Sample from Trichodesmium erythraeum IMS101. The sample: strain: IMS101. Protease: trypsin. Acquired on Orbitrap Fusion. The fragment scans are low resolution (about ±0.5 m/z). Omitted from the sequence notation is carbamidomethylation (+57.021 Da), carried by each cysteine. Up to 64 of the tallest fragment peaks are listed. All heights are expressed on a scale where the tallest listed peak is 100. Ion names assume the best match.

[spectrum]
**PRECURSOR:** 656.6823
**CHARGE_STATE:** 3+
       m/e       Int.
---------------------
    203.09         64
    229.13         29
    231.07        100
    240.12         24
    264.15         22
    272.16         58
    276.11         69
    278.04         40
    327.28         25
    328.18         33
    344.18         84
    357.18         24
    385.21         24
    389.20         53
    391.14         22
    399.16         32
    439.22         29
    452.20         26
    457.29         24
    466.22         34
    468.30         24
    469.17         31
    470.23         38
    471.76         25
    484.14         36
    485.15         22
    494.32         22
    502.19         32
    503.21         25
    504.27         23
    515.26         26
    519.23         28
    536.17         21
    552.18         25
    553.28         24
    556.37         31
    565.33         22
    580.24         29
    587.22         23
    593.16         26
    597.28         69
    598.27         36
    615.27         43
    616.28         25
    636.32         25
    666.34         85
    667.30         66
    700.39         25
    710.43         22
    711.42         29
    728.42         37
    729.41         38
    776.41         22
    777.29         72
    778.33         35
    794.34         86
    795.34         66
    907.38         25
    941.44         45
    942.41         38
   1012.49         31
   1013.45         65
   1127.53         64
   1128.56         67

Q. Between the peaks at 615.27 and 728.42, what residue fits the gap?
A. Between the peaks lies a gap of 113.15, matching leucine or isoleucine (L/I), for which the residue mass is 113.08.

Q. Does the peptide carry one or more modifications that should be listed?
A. No reportable modification.

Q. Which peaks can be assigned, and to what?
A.
  276.11 y2 +EK
  389.20 y3 +L
  503.21 y4 +N
  666.34 y5 +Y
  794.34 y6 +Q
  941.44 y7 +F
  1012.49 y8 +A
  1127.53 y9 +D
  231.07 b2 +TE
  344.18 b3 +L
  457.29 b4 +L
  229.13 b4^2
  615.27 b6 +TG
  728.42 b7 +L
  776.41 y6-18
  439.22 b4-18
  597.28 b6-18
  710.43 b7-18
  203.09 a2
  700.39 a7
  598.27 b6-18+i

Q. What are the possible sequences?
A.
#1 TELLTGLIDAFQYNLEK (confidence 99%)

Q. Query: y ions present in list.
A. y2, y3, y4, y5, y6, y7, y8 and y9.